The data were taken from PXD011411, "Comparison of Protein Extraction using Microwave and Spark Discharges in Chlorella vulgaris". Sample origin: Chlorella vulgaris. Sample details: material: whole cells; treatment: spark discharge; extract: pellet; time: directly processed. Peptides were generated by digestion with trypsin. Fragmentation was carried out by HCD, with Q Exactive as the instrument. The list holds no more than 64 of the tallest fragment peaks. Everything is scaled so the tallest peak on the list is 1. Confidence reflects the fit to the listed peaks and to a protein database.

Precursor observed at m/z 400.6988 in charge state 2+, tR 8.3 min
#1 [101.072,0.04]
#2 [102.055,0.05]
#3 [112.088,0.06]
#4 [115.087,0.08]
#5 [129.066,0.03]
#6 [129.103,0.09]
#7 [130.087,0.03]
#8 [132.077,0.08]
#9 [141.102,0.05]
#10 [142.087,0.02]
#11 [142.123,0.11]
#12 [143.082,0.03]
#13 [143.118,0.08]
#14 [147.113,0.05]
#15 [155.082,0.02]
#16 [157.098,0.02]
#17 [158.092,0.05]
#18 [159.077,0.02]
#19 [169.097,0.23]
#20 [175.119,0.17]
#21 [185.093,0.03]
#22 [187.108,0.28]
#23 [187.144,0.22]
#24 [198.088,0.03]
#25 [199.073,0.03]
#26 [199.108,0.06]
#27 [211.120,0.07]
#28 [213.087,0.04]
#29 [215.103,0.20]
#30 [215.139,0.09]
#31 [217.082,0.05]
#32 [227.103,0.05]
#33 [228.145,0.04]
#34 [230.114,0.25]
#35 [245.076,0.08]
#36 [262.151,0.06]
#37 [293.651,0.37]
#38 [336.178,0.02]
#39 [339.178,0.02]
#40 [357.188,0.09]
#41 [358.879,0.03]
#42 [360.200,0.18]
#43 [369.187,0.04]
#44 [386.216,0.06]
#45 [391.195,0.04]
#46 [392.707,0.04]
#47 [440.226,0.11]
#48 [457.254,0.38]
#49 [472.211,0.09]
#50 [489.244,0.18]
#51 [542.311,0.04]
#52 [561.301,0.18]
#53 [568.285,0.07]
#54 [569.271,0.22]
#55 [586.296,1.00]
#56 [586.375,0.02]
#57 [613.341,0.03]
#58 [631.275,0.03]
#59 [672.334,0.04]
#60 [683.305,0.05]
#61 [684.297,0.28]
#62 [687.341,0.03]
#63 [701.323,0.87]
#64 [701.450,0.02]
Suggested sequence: VDEARPN, very high
Modifications: none; Molecular formula: C32H53N11O13; Monoisotopic mass: 799.3824 Da; Precursor mass error: +0.8 ppm; Explained intensity: 61%; Source protein: Antifreeze protein (hiC12, Q9SLP7); Neutral mass: 799.383 Da; Residues the ladder does not order: P6-N7
Marked peaks:
m/z 230.114: y2
m/z 386.216: y3
m/z 457.254: y4
m/z 586.296: y5
m/z 293.651: y5^2
m/z 701.323: y6
m/z 215.103: b2
m/z 213.087: y2-NH3
m/z 369.187: y3-NH3
m/z 440.226: y4-NH3
m/z 568.285: y5-H2O
m/z 569.271: y5-NH3
m/z 684.297: y6-NH3
m/z 187.108: a2
m/z 217.082: int. DE-CO
m/z 228.145: int. AR
m/z 245.076: int. DE
m/z 339.178: int. EAR-H2O
m/z 357.188: int. EAR
m/z 102.055: Imm-E
m/z 112.088: Imm-R-NH3